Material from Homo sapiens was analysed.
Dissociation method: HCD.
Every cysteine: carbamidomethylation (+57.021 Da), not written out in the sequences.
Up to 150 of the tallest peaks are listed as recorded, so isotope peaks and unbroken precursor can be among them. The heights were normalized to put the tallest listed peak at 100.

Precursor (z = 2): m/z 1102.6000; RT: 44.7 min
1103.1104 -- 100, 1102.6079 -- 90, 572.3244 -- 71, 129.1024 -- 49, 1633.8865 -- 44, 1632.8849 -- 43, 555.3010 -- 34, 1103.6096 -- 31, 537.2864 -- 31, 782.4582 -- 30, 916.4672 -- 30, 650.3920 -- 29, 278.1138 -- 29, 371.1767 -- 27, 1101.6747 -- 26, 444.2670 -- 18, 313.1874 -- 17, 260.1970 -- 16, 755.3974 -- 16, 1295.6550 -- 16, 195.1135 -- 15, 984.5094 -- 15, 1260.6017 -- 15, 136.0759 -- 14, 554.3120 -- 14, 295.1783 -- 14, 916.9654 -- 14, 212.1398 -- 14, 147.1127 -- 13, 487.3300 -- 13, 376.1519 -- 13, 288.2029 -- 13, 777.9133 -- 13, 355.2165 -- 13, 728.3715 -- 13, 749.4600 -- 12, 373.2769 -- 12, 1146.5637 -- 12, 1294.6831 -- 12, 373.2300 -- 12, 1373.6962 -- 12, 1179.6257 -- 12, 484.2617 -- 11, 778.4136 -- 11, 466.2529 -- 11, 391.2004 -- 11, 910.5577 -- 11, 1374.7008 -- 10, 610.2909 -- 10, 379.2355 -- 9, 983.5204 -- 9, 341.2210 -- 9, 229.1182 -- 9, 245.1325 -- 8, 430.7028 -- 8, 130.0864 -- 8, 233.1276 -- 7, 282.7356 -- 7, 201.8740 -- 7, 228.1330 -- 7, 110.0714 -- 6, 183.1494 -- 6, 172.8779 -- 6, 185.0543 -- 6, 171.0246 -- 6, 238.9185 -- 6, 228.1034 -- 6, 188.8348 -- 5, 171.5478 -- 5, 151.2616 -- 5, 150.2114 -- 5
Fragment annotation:
ion	m/z
y1	147.1127
y2	260.1970
y3	373.2769
y4	487.3300
y5	650.3920
y6	749.4600
y10	1179.6257
y14	1632.8849
b3	373.2300
b4	444.2670
b5	572.3244
b7	782.4582
b8	910.5577
b13²⁺	728.3715
b14²⁺	777.9133
b16²⁺	916.4672
y1-H2O	129.1024
y1-NH3	130.0864
b3-H2O	355.2165
b5-H2O	554.3120
b5-NH3	555.3010
prec²⁺	1102.6079
internal-NI	228.1330
internal-VE	229.1182
internal-ML	245.1325
internal-YN	278.1138
internal-LAQ	313.1874
internal-NII	341.2210
internal-YNI	391.2004
imm Y	136.0759
b14²⁺ M+1	778.4136
b16²⁺ M+1	916.9654
prec²⁺ M+1	1103.1104
prec²⁺ M+2	1103.6096
y14 M+1	1633.8865
Candidate sequences:
  KMLAQPLKDSDVEVYNIIK: firm
Theoretical neutral mass: 2203.1922 Da
Share of listed intensity explained: 68%
Bond coverage: 12 of 18